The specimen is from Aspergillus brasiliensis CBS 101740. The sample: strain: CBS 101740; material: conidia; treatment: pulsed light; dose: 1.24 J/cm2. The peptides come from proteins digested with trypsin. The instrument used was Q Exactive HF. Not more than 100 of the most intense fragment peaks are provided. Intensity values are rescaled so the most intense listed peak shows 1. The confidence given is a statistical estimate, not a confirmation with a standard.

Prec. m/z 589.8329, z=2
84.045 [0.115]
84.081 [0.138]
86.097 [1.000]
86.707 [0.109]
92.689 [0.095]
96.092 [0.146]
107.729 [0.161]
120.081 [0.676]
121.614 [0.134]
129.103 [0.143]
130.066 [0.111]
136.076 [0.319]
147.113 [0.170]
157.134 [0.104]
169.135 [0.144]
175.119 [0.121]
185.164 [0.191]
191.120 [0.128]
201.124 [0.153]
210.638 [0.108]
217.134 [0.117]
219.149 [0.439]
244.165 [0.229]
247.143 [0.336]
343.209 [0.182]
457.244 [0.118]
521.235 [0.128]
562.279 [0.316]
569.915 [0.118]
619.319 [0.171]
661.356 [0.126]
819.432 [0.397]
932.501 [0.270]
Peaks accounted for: 175.12 is y1+, 343.21 is y3+, 619.32 is y5+, 819.43 is y7+, 932.50 is y8+, 247.14 is b2+, 219.15 is a2+, 201.12 is int. IS, 84.05 is immonium E-H2O, 86.10 is immonium L/I, 120.08 is immonium F
Rank 1: VFISIFEPAR - confident
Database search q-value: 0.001
From protein: NADP-dependent oxidoreductase domain-containing protein (ASPBRDRAFT_30421, A0A1L9UK47)
Measured neutral mass: 1177.651 Da
Order taken from the database: V1-F2, S4-I5, F6-E7, P8-A9